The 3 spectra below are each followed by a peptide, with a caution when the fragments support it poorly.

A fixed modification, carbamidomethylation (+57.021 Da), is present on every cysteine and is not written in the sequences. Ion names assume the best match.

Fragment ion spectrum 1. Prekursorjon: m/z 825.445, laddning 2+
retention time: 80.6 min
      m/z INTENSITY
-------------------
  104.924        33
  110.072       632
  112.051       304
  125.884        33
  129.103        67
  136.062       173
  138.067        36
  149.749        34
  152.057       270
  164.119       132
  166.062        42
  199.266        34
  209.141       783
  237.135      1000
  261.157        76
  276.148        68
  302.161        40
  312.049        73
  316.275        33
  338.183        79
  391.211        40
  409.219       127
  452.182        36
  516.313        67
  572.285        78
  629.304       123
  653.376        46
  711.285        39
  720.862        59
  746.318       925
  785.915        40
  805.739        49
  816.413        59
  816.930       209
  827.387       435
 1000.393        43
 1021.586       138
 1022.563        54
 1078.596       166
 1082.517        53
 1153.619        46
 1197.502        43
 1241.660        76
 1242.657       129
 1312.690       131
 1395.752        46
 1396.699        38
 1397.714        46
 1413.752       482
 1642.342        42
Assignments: 261.157 = y2 +NK; 516.313 = y5 +GVV; 653.376 = y6 +H; 1021.586 = y10; 1078.596 = y11 +G; 1241.660 = y12 +Y; 1312.690 = y13 +A; 1413.752 = y14 +T; 237.135 = b2 +HV; 338.183 = b3 +T; 409.219 = b4 +A; 572.285 = b5 +Y; 629.304 = b6 +G; 129.103 = y1-H2O; 1395.752 = y14-H2O; 1396.699 = y14-NH3; 391.211 = b4-H2O; 209.141 = a2; 816.930 = prec-NH3++; 110.072 = immonium H; 1397.714 = y14-NH3 iso1
Possible sequences:
1. HVTAYGPGLTHGVVNK (confidence 99%)
Elemental formula: C74H116N22O21
Order taken from the database: H1-V2, P7-T10, G12-V14, N15-K16

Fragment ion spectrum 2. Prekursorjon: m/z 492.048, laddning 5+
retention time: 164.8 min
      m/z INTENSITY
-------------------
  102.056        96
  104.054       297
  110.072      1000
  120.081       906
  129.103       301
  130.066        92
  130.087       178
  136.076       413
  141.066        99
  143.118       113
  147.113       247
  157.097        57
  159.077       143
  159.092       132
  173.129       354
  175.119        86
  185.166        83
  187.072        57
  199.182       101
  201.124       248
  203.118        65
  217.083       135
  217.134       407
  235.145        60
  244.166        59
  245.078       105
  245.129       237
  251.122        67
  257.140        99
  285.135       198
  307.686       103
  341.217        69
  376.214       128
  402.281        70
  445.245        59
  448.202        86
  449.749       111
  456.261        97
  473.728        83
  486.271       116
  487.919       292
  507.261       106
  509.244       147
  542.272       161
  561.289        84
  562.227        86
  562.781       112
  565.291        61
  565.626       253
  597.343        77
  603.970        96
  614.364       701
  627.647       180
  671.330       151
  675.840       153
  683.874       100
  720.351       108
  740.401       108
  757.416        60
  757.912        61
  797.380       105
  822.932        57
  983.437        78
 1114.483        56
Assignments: 147.113 = y1 +K; 402.281 = y3 +RV; 614.364 = y5 +PD; 307.686 = y5++; 376.214 = y6++ +H; 449.749 = y7++ +F; 507.261 = y8++ +D; 565.626 = y14+++; 603.970 = y15+++ +D; 627.647 = y16+++ +A; 671.330 = y17+++ +M; 720.351 = y18+++ +F; 201.124 = b2 +LS; 445.245 = b4 +PF; 129.103 = y1-H2O; 130.087 = y1-NH3; 597.343 = y5-NH3; 562.781 = y9-H2O++; 173.129 = a2; 159.077 = int. AD-CO; 187.072 = int. AD; 217.083 = int. Q(+0.98)D-CO; 217.134 = int. PF-CO; 245.078 = int. Q(+0.98)D; 245.129 = int. PF; 257.140 = int. FH-CO; 285.135 = int. FH; 104.054 = immonium M; 110.072 = immonium H; 120.081 = immonium F
Possible sequences:
1. LSPFMADIRDAPQ(+0.98)DFHPDRVK (confidence 60%)
2. LSPFMADIRDAPQDFHPDRVK picked at isotope +1 (confidence 35%)
The 1 Da shift has two readings: isotope or deamidation.

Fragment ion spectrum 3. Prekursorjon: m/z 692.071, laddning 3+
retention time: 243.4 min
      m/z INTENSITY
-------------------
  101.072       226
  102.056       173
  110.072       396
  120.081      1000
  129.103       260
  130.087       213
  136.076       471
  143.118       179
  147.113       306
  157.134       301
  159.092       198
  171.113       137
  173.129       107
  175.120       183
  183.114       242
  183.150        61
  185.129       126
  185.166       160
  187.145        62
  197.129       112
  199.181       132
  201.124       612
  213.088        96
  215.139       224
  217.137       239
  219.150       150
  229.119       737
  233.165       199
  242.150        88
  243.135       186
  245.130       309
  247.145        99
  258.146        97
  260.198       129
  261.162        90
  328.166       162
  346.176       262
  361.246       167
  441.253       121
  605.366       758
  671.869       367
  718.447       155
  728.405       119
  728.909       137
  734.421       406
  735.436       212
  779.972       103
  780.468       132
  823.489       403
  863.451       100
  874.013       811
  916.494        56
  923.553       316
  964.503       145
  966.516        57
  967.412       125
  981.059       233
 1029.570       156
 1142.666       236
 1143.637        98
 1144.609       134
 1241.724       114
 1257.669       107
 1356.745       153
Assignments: 147.113 = y1 +K; 260.198 = y2 +I; 361.246 = y3 +T; 605.366 = y5 +PF; 718.447 = y6 +I; 779.972 = y13++; 823.489 = y14++ +S; 874.013 = y15++ +T; 923.553 = y16++ +V; 981.059 = y17++ +D; 229.119 = b2 +LD; 1029.570 = b9; 1144.609 = b10 +D; 1356.745 = b12 +LV; 129.103 = y1-H2O; 130.087 = y1-NH3; 201.124 = a2; 187.145 = int. TI-CO; 197.129 = int. TI-H2O; 215.139 = int. TI; 245.130 = int. PF; 328.166 = int. PFT-H2O; 346.176 = int. PFT; 120.081 = immonium F; 780.468 = y13++ iso1
Possible sequences:
1. LDVTSLRPFDLVIPFTIK (confidence 99%)
Elemental formula: C99H160N22O26
Order taken from the database: L6-F9, L11-V12, P14-F15

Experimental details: The sample was prepared from Homo sapiens. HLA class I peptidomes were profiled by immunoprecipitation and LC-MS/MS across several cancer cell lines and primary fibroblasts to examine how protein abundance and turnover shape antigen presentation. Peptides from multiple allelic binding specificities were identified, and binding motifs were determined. Sample conditions: material: cells; extract: HLA class I bound peptides (immunoprecipitation); fraction: SCX fraction 3. These are HCD spectra.